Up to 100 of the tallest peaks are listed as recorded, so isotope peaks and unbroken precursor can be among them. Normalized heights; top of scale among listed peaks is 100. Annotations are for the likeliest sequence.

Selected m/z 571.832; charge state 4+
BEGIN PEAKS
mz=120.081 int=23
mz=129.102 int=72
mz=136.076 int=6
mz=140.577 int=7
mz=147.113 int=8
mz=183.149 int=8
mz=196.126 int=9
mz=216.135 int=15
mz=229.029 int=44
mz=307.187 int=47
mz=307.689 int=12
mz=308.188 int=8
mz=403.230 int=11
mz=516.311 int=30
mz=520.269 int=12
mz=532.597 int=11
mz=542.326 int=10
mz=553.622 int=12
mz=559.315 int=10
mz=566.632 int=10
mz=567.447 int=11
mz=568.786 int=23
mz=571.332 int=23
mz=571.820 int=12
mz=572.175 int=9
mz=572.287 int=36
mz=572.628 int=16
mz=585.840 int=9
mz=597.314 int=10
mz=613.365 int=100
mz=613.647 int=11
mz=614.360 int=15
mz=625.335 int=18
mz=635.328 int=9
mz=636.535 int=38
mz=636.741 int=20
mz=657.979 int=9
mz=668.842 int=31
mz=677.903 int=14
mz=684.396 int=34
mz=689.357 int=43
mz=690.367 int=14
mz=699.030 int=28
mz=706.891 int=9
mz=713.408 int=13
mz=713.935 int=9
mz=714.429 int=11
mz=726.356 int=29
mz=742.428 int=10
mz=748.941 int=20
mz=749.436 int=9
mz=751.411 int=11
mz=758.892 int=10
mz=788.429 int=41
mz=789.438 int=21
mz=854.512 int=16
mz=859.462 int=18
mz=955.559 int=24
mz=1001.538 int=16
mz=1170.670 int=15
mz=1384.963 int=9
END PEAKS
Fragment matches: 403.23 = y3 | 516.31 = y4 | 613.37 = y5 | 307.19 = y5 2+ | 684.40 = y6 | 854.51 = y8 | 955.56 = y9 | 542.33 = y10 2+ | 1170.67 = y11 | 585.84 = y11 2+ | 677.90 = y13 2+ | 713.41 = y14 2+ | 748.94 = y15 2+ | 689.36 = b7 | 788.43 = b8 | 859.46 = b9 | 1001.54 = b11 | 751.41 = b16 2+ | 706.89 = b15-H2O 2+ | 742.43 = b16-H2O 2+ | 216.14 = a2 | 120.08 = F immonium | 307.69 = y5 2+ 13C | 308.19 = y5 2+ 13C2 | 690.37 = b7 13C | 749.44 = y15 2+ 13C | 789.44 = b8 13C
Candidate: KDFLAGGVAAAISKTAVAPIERV, probability 0.99
Mods: none
Intensity explained: 50%
Backbone bonds with an ion: 14 of 22
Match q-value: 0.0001
Species: Homo sapiens
Neutral mass: 2283.299 Da

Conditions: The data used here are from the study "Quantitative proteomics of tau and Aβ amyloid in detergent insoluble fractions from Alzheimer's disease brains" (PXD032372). Derived from Homo sapiens. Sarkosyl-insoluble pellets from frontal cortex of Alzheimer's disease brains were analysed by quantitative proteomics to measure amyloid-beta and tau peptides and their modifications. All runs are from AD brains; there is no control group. Recorded for this sample: material: frontal cortex; clinical group: Alzheimer's disease. Digest: Lys-N. Fragment spectra were generated by HCD and measured on Orbitrap Eclipse.